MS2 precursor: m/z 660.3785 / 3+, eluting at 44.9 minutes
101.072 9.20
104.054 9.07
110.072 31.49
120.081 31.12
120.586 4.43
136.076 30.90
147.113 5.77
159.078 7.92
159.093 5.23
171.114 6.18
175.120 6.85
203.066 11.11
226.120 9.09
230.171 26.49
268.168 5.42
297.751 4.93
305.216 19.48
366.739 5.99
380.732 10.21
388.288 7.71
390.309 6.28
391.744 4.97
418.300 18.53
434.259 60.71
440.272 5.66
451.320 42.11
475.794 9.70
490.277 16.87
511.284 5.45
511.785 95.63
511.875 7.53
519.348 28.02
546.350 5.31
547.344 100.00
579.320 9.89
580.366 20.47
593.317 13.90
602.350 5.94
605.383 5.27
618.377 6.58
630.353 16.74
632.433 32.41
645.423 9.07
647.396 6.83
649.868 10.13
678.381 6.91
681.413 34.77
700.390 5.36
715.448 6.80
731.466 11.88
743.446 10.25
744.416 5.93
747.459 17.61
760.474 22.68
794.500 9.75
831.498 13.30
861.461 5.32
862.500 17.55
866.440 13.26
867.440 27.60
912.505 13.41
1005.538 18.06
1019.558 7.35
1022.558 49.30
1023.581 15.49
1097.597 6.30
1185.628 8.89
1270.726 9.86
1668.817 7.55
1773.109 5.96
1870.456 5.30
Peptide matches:
#1 [TMTpro]-RGELFDYLTEK[TMTpro] (confidence 0.99)
Modified residues: a TMTpro tag on the N-terminus and a TMTpro tag on K11
Formula: C78[13C]14H145N17[15N]4O26
Calculated monoisotopic mass: 1978.1021 Da
Precursor mass error: +5.9 ppm
Intensity explained: 39%
Bond coverage: 6 of 10
Organism: Mus musculus
Neutral mass: 1978.114 Da
Residues the ladder does not order: R1-L4, F5-D6
Ion assignments: Imm-F 120.08; Imm-Y 136.08; tag ion 305.22; b4²⁺ 380.73; y1 451.32; b6²⁺ 511.79; y2 580.37; b7²⁺ 593.32; b3-NH3 630.35; b8²⁺ 649.87; y3 681.41; b9²⁺ 700.39; b4-NH3 743.45; b4 760.47; y4 794.50; b6-NH3 1005.54; b6 1022.56; b7 1185.63

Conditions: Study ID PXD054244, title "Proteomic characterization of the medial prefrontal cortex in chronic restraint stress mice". Organism of origin: Mus musculus. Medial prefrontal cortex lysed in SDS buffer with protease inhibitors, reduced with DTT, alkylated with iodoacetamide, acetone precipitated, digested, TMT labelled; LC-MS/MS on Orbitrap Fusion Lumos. The sample: material: medial prefrontal cortex. Digest: trypsin. Run on Orbitrap Fusion Lumos.